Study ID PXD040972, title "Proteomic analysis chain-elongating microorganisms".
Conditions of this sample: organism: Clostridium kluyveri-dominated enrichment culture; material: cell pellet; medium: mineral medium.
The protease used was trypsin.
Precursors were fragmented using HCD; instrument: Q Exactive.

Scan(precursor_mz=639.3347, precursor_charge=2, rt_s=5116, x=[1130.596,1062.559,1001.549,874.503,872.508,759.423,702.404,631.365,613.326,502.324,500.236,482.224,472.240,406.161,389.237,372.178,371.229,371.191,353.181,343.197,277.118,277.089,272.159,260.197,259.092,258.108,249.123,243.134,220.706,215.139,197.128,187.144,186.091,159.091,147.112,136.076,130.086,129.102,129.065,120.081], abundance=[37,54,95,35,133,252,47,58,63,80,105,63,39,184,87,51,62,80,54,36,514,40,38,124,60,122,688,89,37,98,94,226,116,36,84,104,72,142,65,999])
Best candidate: FEEIGAEIELK
Probability correct: 99%
PTMs: none | Formula: C58H92N12O20 | Calculated mass: 1276.6551 Da | Mass error: -0.2 ppm | Intensity explained: 79% | Bonds covered: 10 of 10 | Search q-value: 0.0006 | Observed mass: 1276.655 Da | Residues whose order the peaks leave open: none
Peak assignments:
m/z 147.112: y1
m/z 260.197: y2
m/z 389.237: y3
m/z 502.324: y4
m/z 631.365: y5
m/z 702.404: y6
m/z 759.423: y7
m/z 872.508: y8
m/z 1001.549: y9
m/z 1130.596: y10
m/z 277.118: b2
m/z 406.161: b3
m/z 129.102: y1-H2O
m/z 130.086: y1-NH3
m/z 371.229: y3-H2O
m/z 249.123: a2
m/z 129.065: int GA
m/z 215.139: int EI-CO
m/z 243.134: int EI
m/z 258.108: int GAE
m/z 259.092: int EE
m/z 371.191: int EIGA
m/z 372.178: int EEI
m/z 120.081: imm(F)